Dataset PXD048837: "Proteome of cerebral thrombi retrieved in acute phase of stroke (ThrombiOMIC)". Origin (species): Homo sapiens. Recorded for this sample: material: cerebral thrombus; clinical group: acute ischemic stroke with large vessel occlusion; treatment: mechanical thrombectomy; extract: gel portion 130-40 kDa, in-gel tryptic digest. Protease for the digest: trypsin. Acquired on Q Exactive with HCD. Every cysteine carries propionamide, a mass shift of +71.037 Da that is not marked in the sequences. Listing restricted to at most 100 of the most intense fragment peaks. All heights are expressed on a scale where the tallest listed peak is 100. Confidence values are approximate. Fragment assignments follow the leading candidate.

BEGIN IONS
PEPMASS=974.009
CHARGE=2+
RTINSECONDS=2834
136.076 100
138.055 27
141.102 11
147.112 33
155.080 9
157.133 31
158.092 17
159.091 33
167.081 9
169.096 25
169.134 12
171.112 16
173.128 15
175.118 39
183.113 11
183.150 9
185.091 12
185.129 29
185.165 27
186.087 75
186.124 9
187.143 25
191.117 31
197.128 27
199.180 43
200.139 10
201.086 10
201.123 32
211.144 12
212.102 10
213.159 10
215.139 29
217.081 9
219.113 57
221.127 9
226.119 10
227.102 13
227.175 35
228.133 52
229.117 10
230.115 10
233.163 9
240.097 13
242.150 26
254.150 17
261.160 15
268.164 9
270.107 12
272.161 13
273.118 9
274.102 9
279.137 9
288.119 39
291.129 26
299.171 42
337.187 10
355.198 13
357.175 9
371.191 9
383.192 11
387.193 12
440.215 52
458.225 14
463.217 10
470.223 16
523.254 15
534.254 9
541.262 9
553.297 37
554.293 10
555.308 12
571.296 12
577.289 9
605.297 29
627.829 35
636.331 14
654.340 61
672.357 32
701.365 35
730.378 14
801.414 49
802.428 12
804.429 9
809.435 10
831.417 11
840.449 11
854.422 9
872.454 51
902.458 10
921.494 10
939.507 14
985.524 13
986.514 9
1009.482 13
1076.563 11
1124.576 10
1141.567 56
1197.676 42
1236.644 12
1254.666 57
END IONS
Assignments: 254.150: int. GTL-H2O, 268.164: int. PAV, 270.107: b(3)-H2O, 272.161: int. GTL, 273.118: y(3)-H2O, 274.102: y(3)-NH3, 288.119: b(3), 291.129: y(3), 299.171: int. AIN, 355.198: int. PAVS, 383.192: b(4)-H2O, 387.193: y(4)-NH3, 440.215: b(5)-H2O, 458.225: b(5), 463.217: int. SDLF, 470.223: int. PAVSD, 553.297: b(6)-H2O, 654.340: b(7)-H2O, 672.357: b(7), 840.449: b(9), 921.494: b(10)-H2O, 939.507: b(10), 1141.567: b(12), 1236.644: b(13)-H2O, 1254.666: b(13)
Match: EGTLGLTPAVSDLFAAINAS
Probability: 90%
Competing matches: none
Modified residues: none | Molecular formula: C86H139N21O30 | Protein: Protein 4.2 (EPB42, P16452) | Position in protein: 373-392 | Neutral mass: 1946.003 Da